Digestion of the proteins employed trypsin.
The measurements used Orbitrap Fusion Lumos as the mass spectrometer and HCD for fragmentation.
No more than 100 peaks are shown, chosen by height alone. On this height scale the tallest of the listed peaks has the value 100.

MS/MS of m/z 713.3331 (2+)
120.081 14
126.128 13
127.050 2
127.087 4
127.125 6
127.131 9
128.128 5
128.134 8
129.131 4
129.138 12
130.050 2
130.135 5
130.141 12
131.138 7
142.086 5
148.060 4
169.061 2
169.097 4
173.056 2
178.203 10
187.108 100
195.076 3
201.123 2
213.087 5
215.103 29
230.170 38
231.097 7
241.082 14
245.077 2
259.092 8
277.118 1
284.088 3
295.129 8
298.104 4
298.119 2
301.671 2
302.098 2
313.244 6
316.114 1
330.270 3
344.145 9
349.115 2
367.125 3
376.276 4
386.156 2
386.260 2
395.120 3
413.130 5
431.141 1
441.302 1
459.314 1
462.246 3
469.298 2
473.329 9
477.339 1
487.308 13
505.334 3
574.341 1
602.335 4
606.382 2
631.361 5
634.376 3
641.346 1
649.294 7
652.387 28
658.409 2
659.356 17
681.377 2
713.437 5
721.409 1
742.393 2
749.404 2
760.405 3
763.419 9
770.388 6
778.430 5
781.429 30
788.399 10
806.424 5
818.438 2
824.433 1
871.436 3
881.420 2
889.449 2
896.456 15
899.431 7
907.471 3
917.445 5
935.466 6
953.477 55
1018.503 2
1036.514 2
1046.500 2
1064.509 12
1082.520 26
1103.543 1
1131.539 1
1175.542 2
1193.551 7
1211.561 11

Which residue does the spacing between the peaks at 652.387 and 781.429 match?
The residue mass of glutamate (E) is 129.043, which matches the gap of 129.042.

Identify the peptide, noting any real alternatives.
- DVEEGDEK[TMT6plex]FE (prob. 99%)

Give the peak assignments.
120.081	imm F
126.128	reporter ion
127.125	reporter ion
127.131	reporter ion
128.128	reporter ion
128.134	reporter ion
129.131	reporter ion
129.138	reporter ion
130.050	y1-H2O
130.135	reporter ion
130.141	reporter ion
131.138	reporter ion
148.060	y1
173.056	int. GD
187.108	a2
215.103	b2
230.170	whole tag
231.097	int. EE-CO
241.082	int. EE-H2O
245.077	int. DE
259.092	int. EE
277.118	y2-H2O
284.088	int. EGD-H2O
295.129	y2
298.104	int. EEG-H2O
302.098	int. EGD
316.114	int. EEG
344.145	b3
431.141	int. EEGD
459.314	int. EK[TMT6plex]-CO
469.298	int. EK[TMT6plex]-H2O
477.339	int. K[TMT6plex]F-CO
487.308	int. EK[TMT6plex]
505.334	int. K[TMT6plex]F
602.335	int. DEK[TMT6plex]
634.376	y3-H2O
652.387	y3
659.356	int. GDEK[TMT6plex]
749.404	int. DEK[TMT6plex]F
763.419	y4-H2O
781.429	y4
896.456	y5
935.466	y6-H2O
953.477	y6
1064.509	y7-H2O
1082.520	y7
1103.543	a8
1131.539	b8
1193.551	y8-H2O
1211.561	y8

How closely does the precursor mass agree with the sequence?
Theory gives m/z 713.3328; the error is then +0.4 ppm.